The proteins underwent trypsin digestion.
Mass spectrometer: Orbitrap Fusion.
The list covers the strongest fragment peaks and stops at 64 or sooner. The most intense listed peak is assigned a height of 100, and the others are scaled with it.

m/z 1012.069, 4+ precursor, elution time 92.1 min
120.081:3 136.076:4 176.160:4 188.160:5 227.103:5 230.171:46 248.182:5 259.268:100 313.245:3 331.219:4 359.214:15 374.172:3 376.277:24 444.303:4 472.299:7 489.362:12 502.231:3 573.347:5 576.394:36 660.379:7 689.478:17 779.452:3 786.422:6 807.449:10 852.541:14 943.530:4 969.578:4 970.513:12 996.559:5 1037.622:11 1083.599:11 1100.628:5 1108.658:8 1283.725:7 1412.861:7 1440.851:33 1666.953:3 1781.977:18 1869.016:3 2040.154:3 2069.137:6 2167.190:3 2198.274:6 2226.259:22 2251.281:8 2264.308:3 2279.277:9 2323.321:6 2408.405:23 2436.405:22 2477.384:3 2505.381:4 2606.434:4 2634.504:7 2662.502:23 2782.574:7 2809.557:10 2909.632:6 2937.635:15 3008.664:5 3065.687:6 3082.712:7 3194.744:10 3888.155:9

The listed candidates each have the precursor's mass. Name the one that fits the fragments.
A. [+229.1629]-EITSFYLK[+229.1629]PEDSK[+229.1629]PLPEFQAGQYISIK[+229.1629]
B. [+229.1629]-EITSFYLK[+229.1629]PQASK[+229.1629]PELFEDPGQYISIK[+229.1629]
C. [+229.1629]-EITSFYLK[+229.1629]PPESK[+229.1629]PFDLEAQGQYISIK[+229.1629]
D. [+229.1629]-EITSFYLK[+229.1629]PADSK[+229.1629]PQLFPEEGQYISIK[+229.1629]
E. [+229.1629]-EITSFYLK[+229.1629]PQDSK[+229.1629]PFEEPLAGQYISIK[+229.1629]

Candidate A: [+229.1629]-EITSFYLK[+229.1629]PEDSK[+229.1629]PLPEFQAGQYISIK[+229.1629]. Matches among the b and y ions: 27 for A, 16 for B, 17 for C, 16 for D and 18 for E.

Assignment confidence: 99%
Peak identities: tag ion 230.17; y3 576.39; b8 1440.85; y1 376.28; a15 2408.41; b17 2662.50; b15 2436.41; b13 2226.26; b11 1781.98; y4 689.48; b1 359.21; b19 2937.64; y5 852.54; b6 970.51; y2 489.36; y7 1037.62; b7 1083.60; b5 807.45; b18 2809.56; y8 1108.66; a8 1412.86; b4 660.38; b2 472.30; a17 2634.50; b14 2323.32; int(PEDSK[+229.1629]) 786.42; a13 2198.27; b21 3065.69; a19 2909.63; b3 573.35; b20 3008.66; int(PE) 227.10; immonium Y 136.08; a1 331.22; a2 444.30; y16 2264.31; b12 1869.02; a5 779.45; b10 1666.95; int(PEF) 374.17; int(PEFQ) 502.23; immonium F 120.08